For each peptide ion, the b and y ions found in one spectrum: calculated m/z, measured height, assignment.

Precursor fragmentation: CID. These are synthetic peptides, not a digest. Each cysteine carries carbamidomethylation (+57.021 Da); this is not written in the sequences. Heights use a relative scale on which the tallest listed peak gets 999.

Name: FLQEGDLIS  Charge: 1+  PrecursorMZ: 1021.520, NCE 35
389.218 20 b3
518.261 30 b4
633.309 10 y6
690.309 70 b6
761.368 40 y7
803.393 310 b7
916.477 999 b8

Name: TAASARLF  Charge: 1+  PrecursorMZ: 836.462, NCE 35
279.170 10 y2
331.161 20 b4
402.198 60 b5
435.271 40 y3
506.309 80 y4
558.299 999 b6
593.341 60 y5
664.378 60 y6
671.383 430 b7
735.415 60 y7

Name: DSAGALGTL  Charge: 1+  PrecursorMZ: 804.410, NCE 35
402.162 80 b5
403.255 100 y4
474.292 40 y5
515.246 490 b6
531.314 110 y6
572.267 340 b7
602.351 120 y7
673.315 999 b8
689.383 10 y8

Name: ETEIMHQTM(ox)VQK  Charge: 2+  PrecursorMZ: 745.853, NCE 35
275.171 95 y2
360.140 166 b3
374.240 119 y3
435.195 24 b7^2
444.224 119 y7^2
473.224 143 b4
509.744 119 y8^2
521.275 95 y4
559.236 48 b9^2
566.286 214 y9^2
604.265 95 b5
608.770 48 b10^2
622.323 380 y5
630.807 190 y10^2
672.800 95 b11^2
681.331 452 y11^2
750.381 71 y6
869.382 262 b7
887.440 999 y7
970.430 119 b8
1018.481 761 y8
1117.465 143 b9
1131.565 119 y9
1216.534 285 b10
1260.608 24 y10
1344.592 309 b11

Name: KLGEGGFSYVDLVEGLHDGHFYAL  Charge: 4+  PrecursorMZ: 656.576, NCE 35
470.232 50 b9^2
490.917 10 y13^3
519.766 60 b10^2
529.260 20 y14^3
542.293 10 b6
562.282 40 y15^3
565.275 50 y10^2
577.280 90 b11^2
616.637 90 y16^3
629.796 70 y11^2
633.822 80 b12^2
639.651 30 b18^3
645.648 40 y17^3
679.330 300 y12^2
683.356 30 b13^2
689.362 50 b7
694.670 10 y18^3
735.872 160 y13^2
747.877 40 b14^2
776.394 50 b8
793.386 859 y14^2
794.706 230 y22^3
807.722 60 b22^3
831.401 999 b23^3
832.930 20 b16^2
842.920 370 y15^2
924.452 110 y16^2
939.457 90 b9
967.968 60 y17^2
1038.526 10 b10

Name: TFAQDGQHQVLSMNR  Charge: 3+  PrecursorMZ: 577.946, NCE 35
249.123 90 b2
320.160 20 b3
420.202 10 y3
448.219 20 b4
492.756 50 y8^2
507.234 90 y4
556.785 100 y9^2
563.246 40 b5
585.296 40 y10^2
613.302 30 b11^2
620.267 80 b6
642.809 110 y11^2
706.839 110 y12^2
719.387 10 y6
742.357 999 y13^2
815.891 30 y14^2

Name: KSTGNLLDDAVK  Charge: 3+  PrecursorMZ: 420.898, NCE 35
147.113 20 y1
244.627 20 b5^2
246.181 10 y2
274.140 40 y5^2
301.169 280 b6^2
317.182 20 b3
330.682 270 y6^2
357.711 699 b7^2
374.203 10 b4
387.224 100 y7^2
415.224 260 b8^2
432.245 40 y4
472.756 20 y9^2
488.246 270 b5
508.256 40 b10^2
523.280 20 y10^2
547.272 999 y5
557.791 80 b11^2
566.796 20 y11^2
601.330 509 b6
660.356 450 y6
714.414 10 b7
773.440 10 y7

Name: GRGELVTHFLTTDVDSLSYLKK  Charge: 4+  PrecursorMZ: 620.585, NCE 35
200.601 20 b4^2
213.467 10 y5^3
251.162 20 y6^3
257.143 20 b5^2
275.208 30 y2
276.181 30 y4^2
284.156 20 b8^3
318.515 10 y8^3
319.697 20 y5^2
357.201 20 b7^2
370.873 10 b10^3
376.239 30 y6^2
388.292 40 y3
389.880 10 y10^3
400.194 40 b4
404.556 30 b11^3
419.755 110 y7^2
423.563 20 y11^3
425.730 120 b8^2
438.238 20 b12^3
457.245 20 y12^3
476.581 30 b13^3
477.269 100 y8^2
494.940 20 y13^3
499.264 210 b9^2
509.604 40 b14^3
513.278 50 b5
526.803 140 y9^2
543.963 40 y14^3
547.946 60 b15^3
551.355 140 y4
555.806 180 b10^2
576.957 100 b16^3
584.316 110 y10^2
589.649 200 y15^3
606.330 250 b11^2
612.346 280 b6
634.840 20 y11^2
638.387 370 y5
643.662 60 b18^3
656.354 10 y17^3
656.854 50 b12^2
685.364 70 y12^2
694.049 30 y18^3
698.016 50 b19^3
713.394 130 b7
714.367 999 b13^2
735.711 40 b20^3
737.063 40 y19^3
741.906 230 y13^2
751.471 150 y6
756.070 90 y20^3
763.902 200 b14^2
778.409 30 b21^3
808.104 50 y21^3
815.440 310 y14^2
821.415 380 b15^2
838.503 190 y7
850.453 60 b8
864.931 140 b16^2
883.970 40 y15^2
921.473 20 b17^2
934.494 20 y16^2
953.530 160 y8
964.989 20 b18^2
997.521 70 b9
1046.521 20 b19^2
1052.599 20 y9
1103.063 60 b20^2
1110.605 20 b10

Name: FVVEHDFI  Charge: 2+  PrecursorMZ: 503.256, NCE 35
247.144 579 b2
279.170 70 y2
306.661 10 b5^2
346.213 60 b3
364.174 20 b6^2
380.187 30 y6^2
394.197 20 y3
429.721 110 y7^2
437.708 759 b7^2
475.255 460 b4
531.256 30 y4
612.314 30 b5
660.299 110 y5
727.341 100 b6
759.367 999 y6
858.436 40 y7
874.409 380 b7

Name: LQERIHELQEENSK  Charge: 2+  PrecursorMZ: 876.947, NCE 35
348.188 190 y3
371.193 40 b3
424.211 60 y7^2
453.743 20 b7^2
477.230 180 y4
510.285 80 b8^2
527.294 330 b4
574.315 140 b9^2
606.273 330 y5
638.836 280 b10^2
640.378 250 b5
691.855 290 y11^2
703.357 390 b11^2
734.332 200 y6
756.376 150 y12^2
760.379 649 b12^2
777.437 929 b6
803.895 689 b13^2
820.405 60 y13^2
847.416 699 y7
906.479 999 b7
976.458 360 y8
1019.563 829 b8
1113.517 300 y9
1147.622 799 b9
1226.601 140 y10
1276.664 649 b10
1382.702 30 y11
1405.707 460 b11
1511.745 20 y12
1519.750 110 b12
1606.782 20 b13